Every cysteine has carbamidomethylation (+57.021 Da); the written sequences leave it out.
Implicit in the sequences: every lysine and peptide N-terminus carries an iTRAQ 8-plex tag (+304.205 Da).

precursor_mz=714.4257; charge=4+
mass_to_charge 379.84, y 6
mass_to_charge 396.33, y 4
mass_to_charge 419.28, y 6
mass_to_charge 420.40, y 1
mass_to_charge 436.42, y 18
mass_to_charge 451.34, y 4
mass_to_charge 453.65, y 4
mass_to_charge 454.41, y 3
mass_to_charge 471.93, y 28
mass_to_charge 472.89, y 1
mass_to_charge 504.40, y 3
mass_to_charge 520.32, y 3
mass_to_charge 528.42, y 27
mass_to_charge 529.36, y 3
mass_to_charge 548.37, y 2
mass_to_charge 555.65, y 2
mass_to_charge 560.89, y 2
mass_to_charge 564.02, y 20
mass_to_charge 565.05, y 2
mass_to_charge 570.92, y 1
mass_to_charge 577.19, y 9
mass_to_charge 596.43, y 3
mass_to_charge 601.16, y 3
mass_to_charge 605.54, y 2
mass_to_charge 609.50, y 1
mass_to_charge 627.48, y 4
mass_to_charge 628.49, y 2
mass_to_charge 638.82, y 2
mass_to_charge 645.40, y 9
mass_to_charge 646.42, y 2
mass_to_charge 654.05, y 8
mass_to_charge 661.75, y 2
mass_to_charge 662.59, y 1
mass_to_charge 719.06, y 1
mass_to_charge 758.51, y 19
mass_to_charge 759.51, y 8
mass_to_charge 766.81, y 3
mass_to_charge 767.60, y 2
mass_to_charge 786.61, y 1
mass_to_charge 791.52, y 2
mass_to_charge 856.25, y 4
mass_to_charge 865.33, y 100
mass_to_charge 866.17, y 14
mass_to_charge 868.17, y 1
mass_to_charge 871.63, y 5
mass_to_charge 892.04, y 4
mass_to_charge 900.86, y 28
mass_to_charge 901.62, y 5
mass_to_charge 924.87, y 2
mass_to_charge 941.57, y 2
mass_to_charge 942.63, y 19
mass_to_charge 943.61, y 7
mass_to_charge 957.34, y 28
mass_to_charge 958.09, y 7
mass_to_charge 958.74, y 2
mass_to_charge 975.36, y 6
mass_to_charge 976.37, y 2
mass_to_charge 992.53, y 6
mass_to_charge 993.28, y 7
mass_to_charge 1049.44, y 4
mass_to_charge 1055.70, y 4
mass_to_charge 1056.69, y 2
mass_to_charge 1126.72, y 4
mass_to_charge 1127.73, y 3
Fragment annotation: {"396.33": "y_4++", "419.28": "b_1", "420.40": "b_1 iso1", "436.42": "b_5++", "451.34": "y_1", "471.93": "b_6++", "504.40": "y_6++", "528.42": "b_7++", "560.89": "y_7++", "564.02": "b_8++", "577.19": "y_13+++", "596.43": "y_8++", "627.48": "b_3-H2O", "628.49": "b_3-H2O iso1", "645.40": "b_3", "646.42": "b_3 iso1", "654.05": "y_9++", "758.51": "b_4", "759.51": "b_4 iso1", "865.33": "y_13++", "871.63": "b_5", "900.86": "y_14++", "942.63": "b_6", "943.61": "b_6 iso1", "957.34": "y_15++", "1055.70": "b_7", "1056.69": "b_7 iso1", "1126.72": "b_8", "1127.73": "b_8 iso1"}
Candidate peptides:
1. NPEILAIAPVLLDALTDPSRK (prob. 99%)
PTMs: only the fixed ones | Theoretical neutral mass: 2853.6789 Da | Mass error: -1.8 ppm | Cleavages seen: 13 of 20 | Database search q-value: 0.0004 | Measured neutral mass: 2853.674 Da | Order not shown by the fragments: P2-E3, P9-L12, T16-D17, P18-R20

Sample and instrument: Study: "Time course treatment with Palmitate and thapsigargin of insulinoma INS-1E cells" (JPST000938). The sample was sourced from Rattus rattus. Recorded for this sample: material: INS-1E insulinoma cells; strain: INS-1E. The digesting enzyme was trypsin. How were the spectra acquired? On LTQ Orbitrap Velos, using CID. Fragment masses are of low resolution, good to about 0.5 m/z.